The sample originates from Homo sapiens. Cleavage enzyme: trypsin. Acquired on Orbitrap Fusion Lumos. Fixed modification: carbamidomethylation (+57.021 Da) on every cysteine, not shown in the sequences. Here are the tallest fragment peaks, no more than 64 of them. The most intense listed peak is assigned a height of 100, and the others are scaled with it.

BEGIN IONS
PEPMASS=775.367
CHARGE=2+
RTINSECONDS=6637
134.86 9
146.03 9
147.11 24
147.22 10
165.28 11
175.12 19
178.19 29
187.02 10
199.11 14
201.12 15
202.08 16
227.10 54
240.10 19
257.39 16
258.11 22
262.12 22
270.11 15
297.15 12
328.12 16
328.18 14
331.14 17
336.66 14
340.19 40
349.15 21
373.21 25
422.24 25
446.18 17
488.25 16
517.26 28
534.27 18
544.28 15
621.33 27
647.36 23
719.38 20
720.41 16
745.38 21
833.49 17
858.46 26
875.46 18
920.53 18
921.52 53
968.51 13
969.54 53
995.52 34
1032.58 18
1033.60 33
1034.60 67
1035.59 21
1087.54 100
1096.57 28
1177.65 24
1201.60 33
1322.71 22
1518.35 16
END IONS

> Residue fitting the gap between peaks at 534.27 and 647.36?
Gap: 113.09 | Match: leucine or isoleucine (L/I) | Residue mass: 113.08

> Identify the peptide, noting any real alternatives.
NSFNPDDIINCLK
Confidence: 0.99

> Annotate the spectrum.
y1 147.11; y4 534.27; y5 647.36; y7 875.46; y9 1087.54; y9(2+) 544.28; y10 1201.60; b2 202.08; b3 349.15; b3-H2O 331.14
Likely also present: ASEQVLSLVAQFQK (2+), giving y3 422.24; y5 621.33; y6 720.41; y7 833.49